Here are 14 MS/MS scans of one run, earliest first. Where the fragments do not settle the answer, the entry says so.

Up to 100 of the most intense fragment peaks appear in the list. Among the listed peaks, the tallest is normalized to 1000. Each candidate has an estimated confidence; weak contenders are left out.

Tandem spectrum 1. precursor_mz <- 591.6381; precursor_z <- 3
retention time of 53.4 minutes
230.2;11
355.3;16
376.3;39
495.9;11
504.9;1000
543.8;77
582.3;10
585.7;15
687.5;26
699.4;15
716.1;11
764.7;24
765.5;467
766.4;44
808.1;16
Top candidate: (+229.16)-IGYSDPSDVPDK(+229.16) with a sodium ion in place of a proton (+21.982 Da) (unlocalised) (prob. 40%)
Precursor neutral mass: 1771.892 Da
Matched peaks:
376.3	y1
504.9	y7++
765.5	b5
543.8	b8++
766.4	b5 iso1

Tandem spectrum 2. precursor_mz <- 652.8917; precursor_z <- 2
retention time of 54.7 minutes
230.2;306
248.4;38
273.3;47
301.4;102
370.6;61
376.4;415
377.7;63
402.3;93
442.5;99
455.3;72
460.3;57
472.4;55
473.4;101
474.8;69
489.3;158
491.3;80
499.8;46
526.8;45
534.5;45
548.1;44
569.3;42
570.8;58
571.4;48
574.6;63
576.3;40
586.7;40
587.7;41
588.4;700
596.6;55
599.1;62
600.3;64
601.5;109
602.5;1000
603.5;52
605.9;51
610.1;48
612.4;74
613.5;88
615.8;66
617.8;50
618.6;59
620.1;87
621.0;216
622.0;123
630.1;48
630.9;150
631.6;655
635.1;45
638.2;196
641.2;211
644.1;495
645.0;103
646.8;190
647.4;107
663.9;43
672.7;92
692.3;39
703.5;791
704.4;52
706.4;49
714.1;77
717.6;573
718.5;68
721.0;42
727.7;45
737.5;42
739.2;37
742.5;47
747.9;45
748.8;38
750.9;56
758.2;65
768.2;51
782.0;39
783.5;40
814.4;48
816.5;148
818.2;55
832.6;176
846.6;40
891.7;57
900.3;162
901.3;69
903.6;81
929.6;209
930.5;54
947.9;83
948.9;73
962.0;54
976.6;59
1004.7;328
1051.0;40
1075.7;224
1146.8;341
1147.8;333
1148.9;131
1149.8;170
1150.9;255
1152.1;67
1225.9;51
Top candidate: (+229.16)-ATADN(+0.98)LIK(+229.16) (prob. 99%)
PTMs: a TMT 6/10/11-plex tag on the N-terminus, deamidation on N5 and a TMT 6/10/11-plex tag on K8
Error: -5.0 ppm
Precursor neutral mass: 1303.769 Da
Matched peaks:
376.4	y1
489.3	y2
602.5	y3
717.6	y4
832.6	y5
903.6	y6
1004.7	y7
301.4	b1
402.3	b2
473.4	b3
588.4	b4
703.5	b5
816.5	b6
929.6	b7
472.4	y2-NH3
455.3	b3-H2O
273.3	a1
644.1	precursor-H2O++
603.5	y3 iso1
704.4	b5 iso1
718.5	y4 iso1
930.5	b7 iso1

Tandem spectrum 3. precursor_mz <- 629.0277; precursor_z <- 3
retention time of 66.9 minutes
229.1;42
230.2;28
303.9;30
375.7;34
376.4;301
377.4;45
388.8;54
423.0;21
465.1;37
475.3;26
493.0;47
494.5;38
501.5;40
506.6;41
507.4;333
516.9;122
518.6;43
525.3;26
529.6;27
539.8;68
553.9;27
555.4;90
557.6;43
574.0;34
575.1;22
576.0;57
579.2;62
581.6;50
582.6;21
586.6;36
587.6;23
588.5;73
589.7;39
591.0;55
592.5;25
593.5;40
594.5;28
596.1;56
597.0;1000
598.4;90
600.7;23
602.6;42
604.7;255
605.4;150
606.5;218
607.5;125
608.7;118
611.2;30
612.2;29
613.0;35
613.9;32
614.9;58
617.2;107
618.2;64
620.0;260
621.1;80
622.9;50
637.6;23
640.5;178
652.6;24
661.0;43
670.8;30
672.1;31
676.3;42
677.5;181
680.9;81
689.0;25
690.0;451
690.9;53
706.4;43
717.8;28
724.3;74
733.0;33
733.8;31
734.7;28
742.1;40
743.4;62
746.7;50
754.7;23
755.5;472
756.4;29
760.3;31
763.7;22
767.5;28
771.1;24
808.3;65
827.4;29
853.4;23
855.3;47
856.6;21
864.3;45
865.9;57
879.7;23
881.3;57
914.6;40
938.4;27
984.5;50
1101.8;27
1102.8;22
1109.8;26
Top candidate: RVLVETEGPAGVAVMK(+229.16) (prob. 99%)
PTMs: a TMT 6/10/11-plex tag on K16
Error: -4.9 ppm
Precursor neutral mass: 1884.061 Da
Matched peaks:
376.4	y1
507.4	y2
606.5	y3
677.5	y4
555.4	b11++
604.7	b12++
640.5	b13++
690.0	b14++
755.5	b15++
680.9	b14-H2O++
377.4	y1 iso1

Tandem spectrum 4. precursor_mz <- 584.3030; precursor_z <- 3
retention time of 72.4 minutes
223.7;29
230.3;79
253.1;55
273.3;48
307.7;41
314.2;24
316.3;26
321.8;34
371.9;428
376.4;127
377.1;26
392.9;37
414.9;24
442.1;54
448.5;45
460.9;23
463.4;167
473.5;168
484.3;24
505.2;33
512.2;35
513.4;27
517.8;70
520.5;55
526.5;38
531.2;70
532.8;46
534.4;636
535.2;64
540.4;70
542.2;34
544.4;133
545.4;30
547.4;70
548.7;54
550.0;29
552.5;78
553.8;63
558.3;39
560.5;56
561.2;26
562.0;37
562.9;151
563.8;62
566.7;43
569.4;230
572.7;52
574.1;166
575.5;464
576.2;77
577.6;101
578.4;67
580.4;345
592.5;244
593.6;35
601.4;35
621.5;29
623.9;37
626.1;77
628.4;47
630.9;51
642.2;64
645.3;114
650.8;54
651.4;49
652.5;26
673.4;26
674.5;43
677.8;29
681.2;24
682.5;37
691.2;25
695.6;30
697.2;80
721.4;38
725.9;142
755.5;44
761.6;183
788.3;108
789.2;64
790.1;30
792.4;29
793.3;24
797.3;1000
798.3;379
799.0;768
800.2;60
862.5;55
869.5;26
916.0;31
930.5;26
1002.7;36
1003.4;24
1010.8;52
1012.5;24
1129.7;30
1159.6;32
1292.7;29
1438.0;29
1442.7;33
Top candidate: (+229.16)-AFSGYLGPDESK(+229.16) plus a sodium ion in place of a proton (+21.982 Da), site not determined (prob. 90%)
Precursor neutral mass: 1749.887 Da
Matched peaks:
376.4	y1
463.4	y2
725.9	y11++
448.5	b2
755.5	b5
273.3	a1
580.4	y8++ or b9++
592.5	y3 or b4

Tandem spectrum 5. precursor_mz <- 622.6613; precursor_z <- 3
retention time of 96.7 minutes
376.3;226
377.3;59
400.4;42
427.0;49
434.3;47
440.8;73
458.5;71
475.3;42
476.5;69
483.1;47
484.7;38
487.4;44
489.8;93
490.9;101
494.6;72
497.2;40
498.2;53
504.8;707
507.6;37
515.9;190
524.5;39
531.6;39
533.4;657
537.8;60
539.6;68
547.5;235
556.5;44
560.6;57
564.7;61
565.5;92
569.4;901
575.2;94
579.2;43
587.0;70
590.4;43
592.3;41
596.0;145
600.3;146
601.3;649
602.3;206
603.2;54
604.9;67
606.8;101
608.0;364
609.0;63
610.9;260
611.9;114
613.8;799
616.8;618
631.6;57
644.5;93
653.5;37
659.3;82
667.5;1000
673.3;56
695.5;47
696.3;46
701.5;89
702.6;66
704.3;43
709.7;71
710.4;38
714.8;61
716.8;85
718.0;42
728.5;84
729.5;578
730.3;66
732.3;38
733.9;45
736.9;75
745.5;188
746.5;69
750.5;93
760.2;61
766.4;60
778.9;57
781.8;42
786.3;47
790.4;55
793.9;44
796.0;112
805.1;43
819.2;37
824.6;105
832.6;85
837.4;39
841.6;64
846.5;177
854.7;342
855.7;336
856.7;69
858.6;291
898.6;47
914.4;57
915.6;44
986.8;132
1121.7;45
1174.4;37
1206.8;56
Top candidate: unidentified
Precursor neutral mass: 1864.962 Da

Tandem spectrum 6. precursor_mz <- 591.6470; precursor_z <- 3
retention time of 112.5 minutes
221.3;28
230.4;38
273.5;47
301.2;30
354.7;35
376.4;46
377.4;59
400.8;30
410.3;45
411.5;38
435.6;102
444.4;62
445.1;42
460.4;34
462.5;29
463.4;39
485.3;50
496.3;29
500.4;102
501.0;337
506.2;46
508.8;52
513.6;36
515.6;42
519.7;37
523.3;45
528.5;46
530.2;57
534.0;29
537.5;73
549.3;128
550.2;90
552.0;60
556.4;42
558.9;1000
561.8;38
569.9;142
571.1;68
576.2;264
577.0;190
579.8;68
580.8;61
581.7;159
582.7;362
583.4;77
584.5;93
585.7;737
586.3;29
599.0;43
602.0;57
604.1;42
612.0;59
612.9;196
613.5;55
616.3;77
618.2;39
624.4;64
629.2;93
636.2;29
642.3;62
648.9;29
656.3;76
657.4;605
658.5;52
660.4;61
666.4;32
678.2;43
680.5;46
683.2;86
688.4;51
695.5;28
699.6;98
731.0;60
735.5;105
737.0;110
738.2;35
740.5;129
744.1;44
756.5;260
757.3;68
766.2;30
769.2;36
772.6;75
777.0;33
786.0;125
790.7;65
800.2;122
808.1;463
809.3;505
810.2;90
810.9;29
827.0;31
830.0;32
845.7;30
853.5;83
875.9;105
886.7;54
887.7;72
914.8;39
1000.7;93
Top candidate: no peptide assigned
Precursor neutral mass: 1771.919 Da

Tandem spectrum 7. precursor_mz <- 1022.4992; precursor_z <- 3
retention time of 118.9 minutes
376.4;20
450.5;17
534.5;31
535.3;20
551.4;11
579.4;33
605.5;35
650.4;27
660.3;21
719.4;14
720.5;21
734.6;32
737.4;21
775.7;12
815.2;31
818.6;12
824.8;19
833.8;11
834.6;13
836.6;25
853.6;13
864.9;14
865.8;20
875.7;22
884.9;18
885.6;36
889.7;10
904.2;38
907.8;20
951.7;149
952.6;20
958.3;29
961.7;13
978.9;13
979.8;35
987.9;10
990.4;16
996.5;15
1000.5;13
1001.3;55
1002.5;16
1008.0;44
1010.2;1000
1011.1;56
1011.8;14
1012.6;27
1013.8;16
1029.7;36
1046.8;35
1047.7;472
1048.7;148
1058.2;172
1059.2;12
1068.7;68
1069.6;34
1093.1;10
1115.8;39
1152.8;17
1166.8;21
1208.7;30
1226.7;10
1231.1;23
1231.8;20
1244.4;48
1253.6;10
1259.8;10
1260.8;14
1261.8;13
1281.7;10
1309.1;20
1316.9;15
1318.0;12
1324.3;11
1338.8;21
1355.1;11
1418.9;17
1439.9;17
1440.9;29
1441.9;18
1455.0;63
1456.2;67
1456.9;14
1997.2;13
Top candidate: none found
Precursor neutral mass: 3064.476 Da

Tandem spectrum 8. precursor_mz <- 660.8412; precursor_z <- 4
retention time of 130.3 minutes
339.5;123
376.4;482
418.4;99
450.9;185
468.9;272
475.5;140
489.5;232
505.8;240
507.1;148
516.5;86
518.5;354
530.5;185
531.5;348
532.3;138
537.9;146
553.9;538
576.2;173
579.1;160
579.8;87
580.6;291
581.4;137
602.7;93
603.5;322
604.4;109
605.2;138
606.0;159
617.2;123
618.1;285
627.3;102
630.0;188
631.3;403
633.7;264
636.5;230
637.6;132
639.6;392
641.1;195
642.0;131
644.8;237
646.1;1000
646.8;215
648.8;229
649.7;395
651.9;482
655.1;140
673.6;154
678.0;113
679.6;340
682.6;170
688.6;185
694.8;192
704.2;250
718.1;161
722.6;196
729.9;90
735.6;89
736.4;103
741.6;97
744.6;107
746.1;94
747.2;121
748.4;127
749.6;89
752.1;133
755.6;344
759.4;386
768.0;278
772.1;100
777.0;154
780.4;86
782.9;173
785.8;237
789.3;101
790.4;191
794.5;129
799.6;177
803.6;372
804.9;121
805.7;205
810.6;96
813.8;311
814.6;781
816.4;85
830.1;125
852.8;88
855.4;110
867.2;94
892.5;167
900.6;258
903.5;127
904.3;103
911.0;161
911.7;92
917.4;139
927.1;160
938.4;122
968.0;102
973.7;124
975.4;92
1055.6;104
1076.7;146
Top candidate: no peptide assigned
Precursor neutral mass: 2639.336 Da

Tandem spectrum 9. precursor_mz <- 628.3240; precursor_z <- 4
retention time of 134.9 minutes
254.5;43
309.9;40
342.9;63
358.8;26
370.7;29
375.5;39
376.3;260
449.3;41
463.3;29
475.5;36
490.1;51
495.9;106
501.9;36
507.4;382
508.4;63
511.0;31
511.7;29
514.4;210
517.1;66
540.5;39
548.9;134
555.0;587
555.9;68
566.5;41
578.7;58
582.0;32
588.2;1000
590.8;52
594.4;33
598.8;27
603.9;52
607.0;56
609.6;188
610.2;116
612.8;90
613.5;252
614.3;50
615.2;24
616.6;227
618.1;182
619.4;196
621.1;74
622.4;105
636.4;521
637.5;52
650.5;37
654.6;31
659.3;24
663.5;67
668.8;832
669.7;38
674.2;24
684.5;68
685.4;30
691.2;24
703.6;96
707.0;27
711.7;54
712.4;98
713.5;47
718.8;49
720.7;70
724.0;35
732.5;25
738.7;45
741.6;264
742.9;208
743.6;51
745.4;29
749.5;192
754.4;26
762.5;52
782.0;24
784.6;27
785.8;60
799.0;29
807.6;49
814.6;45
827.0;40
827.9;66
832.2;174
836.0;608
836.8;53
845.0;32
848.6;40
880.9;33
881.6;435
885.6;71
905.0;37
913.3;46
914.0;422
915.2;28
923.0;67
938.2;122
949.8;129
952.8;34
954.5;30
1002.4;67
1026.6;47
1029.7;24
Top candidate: (+229.16)-AVNVAGVGEPGEVTDVIEMK(+229.16), carrying a calcium ion in place of two protons (+37.947 Da) at an undetermined site (prob. 90%)
Precursor neutral mass: 2509.267 Da
Matched peaks:
376.3	y1
507.4	y2
636.4	y3
749.5	y4
848.6	y5
742.9	y11++
836.0	y13++
885.6	y14++
914.0	y15++
949.8	y16++
514.4	b3
613.5	b4
684.5	b5
741.6	b6
1026.6	b9
832.2	b15++
881.6	b16++
938.2	b17++
619.4	y3-NH3
508.4	y2 iso1
614.3	b4 iso1
637.5	y3 iso1
685.4	b5 iso1

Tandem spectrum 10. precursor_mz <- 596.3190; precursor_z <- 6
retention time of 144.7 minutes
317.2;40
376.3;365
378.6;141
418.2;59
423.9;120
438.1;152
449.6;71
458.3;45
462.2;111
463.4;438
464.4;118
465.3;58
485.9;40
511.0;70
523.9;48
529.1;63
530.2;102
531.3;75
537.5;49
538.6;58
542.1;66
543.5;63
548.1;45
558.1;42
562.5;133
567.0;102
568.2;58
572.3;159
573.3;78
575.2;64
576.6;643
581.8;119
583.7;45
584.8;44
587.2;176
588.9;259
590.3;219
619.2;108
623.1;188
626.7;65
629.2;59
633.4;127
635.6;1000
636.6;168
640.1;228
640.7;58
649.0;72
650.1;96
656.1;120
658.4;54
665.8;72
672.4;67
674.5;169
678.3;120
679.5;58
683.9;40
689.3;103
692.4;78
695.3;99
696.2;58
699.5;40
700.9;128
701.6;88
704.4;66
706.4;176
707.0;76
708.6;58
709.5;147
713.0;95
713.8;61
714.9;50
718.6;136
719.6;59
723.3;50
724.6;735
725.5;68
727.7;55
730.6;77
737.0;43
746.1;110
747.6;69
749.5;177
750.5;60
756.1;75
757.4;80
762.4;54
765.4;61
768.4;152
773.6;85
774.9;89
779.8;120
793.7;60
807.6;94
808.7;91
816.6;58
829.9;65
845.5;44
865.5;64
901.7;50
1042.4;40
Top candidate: (+229.16)-EVESVTPEHC(+57.02)IFASNTSALPINQIAAVSK(+229.16) selected as M+2 (prob. 98%)
PTMs: a TMT 6/10/11-plex tag on the N-terminus, carbamidomethylation on C10 and a TMT 6/10/11-plex tag on K29
Precursor neutral mass: 3571.870 Da (M+2 peak)
Matched peaks:
376.3	y1
463.4	y2
562.5	y3
633.4	y4
704.4	y5
635.6	y10++
458.3	b2
674.5	b4
773.6	b5
587.2	b3 or y9++
464.4	y2 iso1

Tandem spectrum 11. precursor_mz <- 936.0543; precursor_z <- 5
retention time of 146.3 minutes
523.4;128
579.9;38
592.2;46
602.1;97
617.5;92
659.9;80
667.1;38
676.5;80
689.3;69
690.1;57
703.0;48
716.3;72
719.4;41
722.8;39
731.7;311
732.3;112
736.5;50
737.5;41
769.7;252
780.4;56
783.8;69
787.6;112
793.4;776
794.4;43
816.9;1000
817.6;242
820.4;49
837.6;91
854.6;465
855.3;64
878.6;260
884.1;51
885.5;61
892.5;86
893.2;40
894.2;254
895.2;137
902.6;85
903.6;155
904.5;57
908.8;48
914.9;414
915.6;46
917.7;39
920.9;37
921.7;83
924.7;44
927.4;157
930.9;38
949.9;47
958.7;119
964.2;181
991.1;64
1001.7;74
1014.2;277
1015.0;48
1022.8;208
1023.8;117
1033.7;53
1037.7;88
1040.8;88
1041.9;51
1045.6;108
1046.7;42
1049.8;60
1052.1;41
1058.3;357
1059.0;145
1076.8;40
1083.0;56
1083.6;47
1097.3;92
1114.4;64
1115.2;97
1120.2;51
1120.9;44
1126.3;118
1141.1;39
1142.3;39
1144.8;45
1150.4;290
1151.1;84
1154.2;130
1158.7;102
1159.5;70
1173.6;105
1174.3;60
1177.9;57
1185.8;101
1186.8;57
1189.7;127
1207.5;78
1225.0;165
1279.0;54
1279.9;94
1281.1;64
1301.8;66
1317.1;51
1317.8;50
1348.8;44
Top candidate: (+229.16)-HEAFESDLAAHQDRVEQIAAIAQELNELDYHDAVNVNDR selected as M+1 (prob. 80%); or (+229.16)-HEAFESDLAAHQ(+0.98)DRVEQIAAIAQELNELDYHDAVNVNDR (prob. 10%)
Precursor neutral mass: 4675.235 Da (M+1 peak)
Matched peaks, taking the likeliest candidate:
617.5	y5
716.3	y6
787.6	y7
902.6	y8
837.6	y14++
894.2	y15++
958.7	y16++
1058.3	y18++
1150.4	y20++
1185.8	y21++
1037.7	y27+++
1045.6	b7
523.4	b7++
1097.3	b17++
793.4	b19+++
1225.0	b20++
816.9	b20+++
854.6	b21+++
1158.7	b8 or b29+++
1046.7	b7 iso1

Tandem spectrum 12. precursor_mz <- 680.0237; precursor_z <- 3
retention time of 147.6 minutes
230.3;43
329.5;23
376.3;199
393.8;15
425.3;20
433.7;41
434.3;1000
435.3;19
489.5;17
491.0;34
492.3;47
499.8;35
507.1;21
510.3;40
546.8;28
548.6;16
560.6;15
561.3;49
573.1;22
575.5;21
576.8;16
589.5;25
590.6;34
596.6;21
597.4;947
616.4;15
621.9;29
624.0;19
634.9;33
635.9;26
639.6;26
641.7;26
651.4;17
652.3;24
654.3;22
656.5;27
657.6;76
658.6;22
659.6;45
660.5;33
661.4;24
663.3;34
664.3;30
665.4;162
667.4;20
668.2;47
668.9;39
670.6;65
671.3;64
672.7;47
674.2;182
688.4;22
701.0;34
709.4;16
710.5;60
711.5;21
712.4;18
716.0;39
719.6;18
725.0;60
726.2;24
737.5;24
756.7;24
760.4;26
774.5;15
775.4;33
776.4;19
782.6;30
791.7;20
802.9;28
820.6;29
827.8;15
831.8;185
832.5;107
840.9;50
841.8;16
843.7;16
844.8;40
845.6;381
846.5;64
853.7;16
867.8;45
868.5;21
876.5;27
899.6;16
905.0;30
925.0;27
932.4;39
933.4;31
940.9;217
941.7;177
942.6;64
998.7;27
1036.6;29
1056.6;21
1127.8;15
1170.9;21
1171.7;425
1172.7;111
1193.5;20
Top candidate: (+229.16)-GFGFVTFADPASVDK(+229.16) and a sodium ion in place of a proton (+21.982 Da), position not fixed by the fragments (prob. 90%)
Precursor neutral mass: 2037.049 Da
Matched peaks:
376.3	y1
845.6	y6
701.0	y11++
434.3	b2
737.5	b5
1056.6	b8
1193.5	b9
597.4	b9++
831.8	b14++
674.2	precursor-H2O+++
435.3	b2 iso1
846.5	y6 iso1

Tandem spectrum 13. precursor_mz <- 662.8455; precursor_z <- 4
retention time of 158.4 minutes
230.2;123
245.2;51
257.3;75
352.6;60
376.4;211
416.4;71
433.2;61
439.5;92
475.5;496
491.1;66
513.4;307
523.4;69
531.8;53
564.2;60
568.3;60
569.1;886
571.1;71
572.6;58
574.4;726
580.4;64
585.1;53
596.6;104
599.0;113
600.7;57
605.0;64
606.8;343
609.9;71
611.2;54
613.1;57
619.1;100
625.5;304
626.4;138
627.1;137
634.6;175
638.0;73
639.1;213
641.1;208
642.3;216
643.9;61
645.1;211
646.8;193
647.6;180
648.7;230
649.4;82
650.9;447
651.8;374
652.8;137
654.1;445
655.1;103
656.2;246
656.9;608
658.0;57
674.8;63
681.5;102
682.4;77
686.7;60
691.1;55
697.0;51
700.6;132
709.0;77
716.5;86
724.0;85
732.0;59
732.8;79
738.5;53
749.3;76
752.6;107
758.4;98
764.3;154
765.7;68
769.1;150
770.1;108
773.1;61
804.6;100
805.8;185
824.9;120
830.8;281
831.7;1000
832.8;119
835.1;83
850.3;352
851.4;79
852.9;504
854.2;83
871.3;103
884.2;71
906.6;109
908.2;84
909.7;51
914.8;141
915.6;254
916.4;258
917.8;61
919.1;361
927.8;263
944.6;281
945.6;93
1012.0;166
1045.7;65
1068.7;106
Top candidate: (+229.16)-FPLEDIPADETSAAQWLHK(+229.16), carrying a sodium ion in place of a proton (+21.982 Da) at an undetermined site (prob. 90%)
Precursor neutral mass: 2647.353 Da
Matched peaks:
376.4	y1
513.4	y2
700.6	y10++
769.1	y11++
804.6	y12++
852.9	y13++
569.1	y13+++
909.7	y14++
606.8	y14+++
716.5	b4
831.7	b5
944.6	b6
625.5	b9++
919.1	b15++
1012.0	b16++
1068.7	b17++
832.8	b5 iso1
945.6	b6 iso1

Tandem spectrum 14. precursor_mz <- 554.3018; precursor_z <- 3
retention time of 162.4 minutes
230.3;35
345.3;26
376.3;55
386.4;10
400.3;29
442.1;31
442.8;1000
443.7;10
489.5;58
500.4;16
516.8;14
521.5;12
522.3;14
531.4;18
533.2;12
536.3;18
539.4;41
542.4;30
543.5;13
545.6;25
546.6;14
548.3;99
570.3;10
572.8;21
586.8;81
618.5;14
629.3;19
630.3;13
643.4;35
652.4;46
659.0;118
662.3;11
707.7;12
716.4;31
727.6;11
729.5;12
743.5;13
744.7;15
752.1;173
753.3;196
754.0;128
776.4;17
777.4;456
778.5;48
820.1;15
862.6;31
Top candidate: (+229.16)-DGFIDLMELK(+229.16) with a sodium ion in place of a proton (+21.982 Da) (unlocalised) (prob. 90%)
Precursor neutral mass: 1659.884 Da
Matched peaks:
376.3	y1
489.5	y2
442.8	y5++
659.0	y9++
345.3	b1
777.4	b5
586.8	b8++
643.4	b9++
753.3	y4-H2O
778.5	b5 iso1

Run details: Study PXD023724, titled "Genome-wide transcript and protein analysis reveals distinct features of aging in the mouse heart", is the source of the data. Organism of origin: Mus musculus. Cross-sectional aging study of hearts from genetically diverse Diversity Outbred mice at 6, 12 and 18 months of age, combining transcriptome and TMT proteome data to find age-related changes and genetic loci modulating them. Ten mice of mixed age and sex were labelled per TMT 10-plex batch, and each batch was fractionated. Recorded for this sample: strain: Diversity Outbred; material: heart; mixed in run: 10 mice of ages 6, 12 and 18 months, both sexes. Protein cleavage by trypsin. The mass spectrometer used was Orbitrap Fusion, with CID as the fragmentation method. The fragment scans are low resolution (about ±0.5 m/z).